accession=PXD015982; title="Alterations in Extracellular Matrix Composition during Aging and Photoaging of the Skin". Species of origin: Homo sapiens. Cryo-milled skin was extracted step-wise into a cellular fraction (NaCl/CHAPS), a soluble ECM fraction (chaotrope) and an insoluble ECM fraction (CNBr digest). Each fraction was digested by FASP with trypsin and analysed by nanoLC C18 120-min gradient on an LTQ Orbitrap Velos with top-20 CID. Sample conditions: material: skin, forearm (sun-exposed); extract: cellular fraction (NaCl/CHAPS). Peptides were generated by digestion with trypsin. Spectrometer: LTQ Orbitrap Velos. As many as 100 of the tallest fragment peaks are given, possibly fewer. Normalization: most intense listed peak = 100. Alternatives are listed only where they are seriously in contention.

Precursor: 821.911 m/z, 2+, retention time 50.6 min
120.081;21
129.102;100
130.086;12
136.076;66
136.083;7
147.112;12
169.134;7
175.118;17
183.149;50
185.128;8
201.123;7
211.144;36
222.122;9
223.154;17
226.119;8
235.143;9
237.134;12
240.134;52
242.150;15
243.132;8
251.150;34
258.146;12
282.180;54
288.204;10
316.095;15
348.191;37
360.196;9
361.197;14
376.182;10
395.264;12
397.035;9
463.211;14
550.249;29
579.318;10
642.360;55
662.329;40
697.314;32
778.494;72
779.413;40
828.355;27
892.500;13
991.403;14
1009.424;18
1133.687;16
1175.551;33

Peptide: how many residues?
Residues: 14.

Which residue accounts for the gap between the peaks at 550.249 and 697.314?
Gap: 147.065 | Match: phenylalanine (F) | Residue mass: 147.068

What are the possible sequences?
EKPLALYMFSSNDK
Chance of being right: 99%
Alternative assignments: n/a

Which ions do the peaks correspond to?
147.112,y1
376.182,y3
463.211,y4
550.249,y5
697.314,y6
828.355,y7
991.403,y8
1175.551,y10
258.146,b2
129.102,y1-H2O
130.086,y1-NH3
240.134,b2-H2O
282.180,internal PLA
348.191,internal ALY
395.264,internal PLAL
120.081,imm F
136.076,imm Y

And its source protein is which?
Aldehyde dehydrogenase, dimeric NADP-preferring (ALDH3A1, P30838), residues 359 to 372.